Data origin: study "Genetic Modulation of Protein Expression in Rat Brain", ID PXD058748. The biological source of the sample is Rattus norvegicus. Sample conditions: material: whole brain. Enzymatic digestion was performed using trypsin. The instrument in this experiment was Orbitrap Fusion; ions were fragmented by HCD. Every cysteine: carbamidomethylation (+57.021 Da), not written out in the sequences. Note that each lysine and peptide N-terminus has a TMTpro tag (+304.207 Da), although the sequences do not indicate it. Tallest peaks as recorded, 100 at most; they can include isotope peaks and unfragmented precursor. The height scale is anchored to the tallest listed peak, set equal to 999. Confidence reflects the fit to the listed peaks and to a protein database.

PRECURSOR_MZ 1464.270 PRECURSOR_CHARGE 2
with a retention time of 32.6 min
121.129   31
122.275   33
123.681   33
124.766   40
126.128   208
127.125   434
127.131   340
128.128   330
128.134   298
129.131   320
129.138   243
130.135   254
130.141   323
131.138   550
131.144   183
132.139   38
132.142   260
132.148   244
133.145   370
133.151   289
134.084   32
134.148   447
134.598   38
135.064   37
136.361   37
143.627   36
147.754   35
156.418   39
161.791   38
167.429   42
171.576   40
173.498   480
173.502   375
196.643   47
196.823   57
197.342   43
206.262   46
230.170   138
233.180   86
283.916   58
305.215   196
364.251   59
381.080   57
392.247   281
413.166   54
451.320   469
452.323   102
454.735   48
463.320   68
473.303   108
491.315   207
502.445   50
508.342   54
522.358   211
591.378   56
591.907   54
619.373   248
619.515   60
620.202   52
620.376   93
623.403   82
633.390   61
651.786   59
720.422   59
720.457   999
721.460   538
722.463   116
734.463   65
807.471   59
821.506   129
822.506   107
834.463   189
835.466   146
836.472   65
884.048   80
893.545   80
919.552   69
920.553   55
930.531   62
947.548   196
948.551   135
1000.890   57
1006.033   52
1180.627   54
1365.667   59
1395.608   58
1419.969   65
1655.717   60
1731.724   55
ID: SVQTNLGQNQGSSSQNTATPTAK (prob. 99%)
Modifications: only the fixed ones
Theoretical neutral mass: 2926.5241 Da
Intensity explained: 76%
Backbone bonds with an ion: 11 of 22
Protein: Inverted formin 2 (Inf2, A0ABK0LVR6)
Position in protein: 384-406
Neutral mass: 2926.525 Da
Residues whose order the peaks leave open: G7-A18
Fragment matches: 126.128 -> tag reporter, 127.125 -> tag reporter, 127.131 -> tag reporter, 128.128 -> tag reporter, 128.134 -> tag reporter, 129.131 -> tag reporter, 129.138 -> tag reporter, 130.135 -> tag reporter, 130.141 -> tag reporter, 131.138 -> tag reporter, 131.144 -> tag reporter, 132.139 -> tag reporter, 132.142 -> tag reporter, 132.148 -> tag reporter, 133.145 -> tag reporter, 133.151 -> tag reporter, 134.148 -> tag reporter, 305.215 -> intact tag, 364.251 -> a1, 392.247 -> b1, 451.320 -> y1, 452.323 -> y1 isotope, 463.320 -> a2, 473.303 -> b2-H2O, 491.315 -> b2, 522.358 -> y2, 591.378 -> a3, 619.373 -> b3, 620.376 -> b3 isotope, 623.403 -> y3, 720.422 -> b4, 720.457 -> y4, 721.460 -> y4 isotope, 722.463 -> y4 2nd isotope, 821.506 -> y5, 822.506 -> y5 isotope, 834.463 -> b5, 835.466 -> b5 isotope, 836.472 -> b5 2nd isotope, 919.552 -> a6, 920.553 -> a6 isotope, 947.548 -> b6, 948.551 -> b6 isotope